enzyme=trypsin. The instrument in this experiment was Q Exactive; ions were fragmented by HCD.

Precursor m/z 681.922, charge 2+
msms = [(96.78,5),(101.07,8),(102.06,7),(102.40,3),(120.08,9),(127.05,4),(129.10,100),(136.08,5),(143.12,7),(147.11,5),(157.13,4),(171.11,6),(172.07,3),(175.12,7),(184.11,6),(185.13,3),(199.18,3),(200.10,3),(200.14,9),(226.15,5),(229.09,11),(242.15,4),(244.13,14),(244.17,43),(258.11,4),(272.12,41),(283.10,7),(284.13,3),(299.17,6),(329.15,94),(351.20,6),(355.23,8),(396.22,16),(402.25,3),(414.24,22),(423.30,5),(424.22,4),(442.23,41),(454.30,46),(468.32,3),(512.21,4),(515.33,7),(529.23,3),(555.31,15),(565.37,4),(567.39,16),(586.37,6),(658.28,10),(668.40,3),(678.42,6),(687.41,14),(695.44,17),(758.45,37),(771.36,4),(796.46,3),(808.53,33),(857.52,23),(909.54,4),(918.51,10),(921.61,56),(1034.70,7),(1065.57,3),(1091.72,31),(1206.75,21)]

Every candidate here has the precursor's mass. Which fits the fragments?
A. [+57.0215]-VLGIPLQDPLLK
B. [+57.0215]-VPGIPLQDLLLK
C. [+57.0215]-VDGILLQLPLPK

C: [+57.0215]-VDGILLQLPLPK. Matches (b and y ions) = 2 for A, 2 for B and 17 for C.

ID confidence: 85%
Marked peaks: {"101.07": "Q immonium", "129.10": "a1", "143.12": "internal-GI-CO", "147.11": "y1", "171.11": "internal-GI", "226.15": "y2-H2O", "242.15": "internal-LQ", "244.13": "a2", "244.17": "y2", "272.12": "b2", "329.15": "b3", "355.23": "internal-LLQ", "414.24": "a4", "424.22": "b4-H2O", "442.23": "b4", "454.30": "y4", "468.32": "internal-ILLQ", "555.31": "b5", "567.39": "y5", "668.40": "b6", "678.42": "y6-NH3", "695.44": "y6", "796.46": "b7", "808.53": "y7", "909.54": "b8", "921.61": "y8", "1034.70": "y9", "1091.72": "y10", "1206.75": "y11"}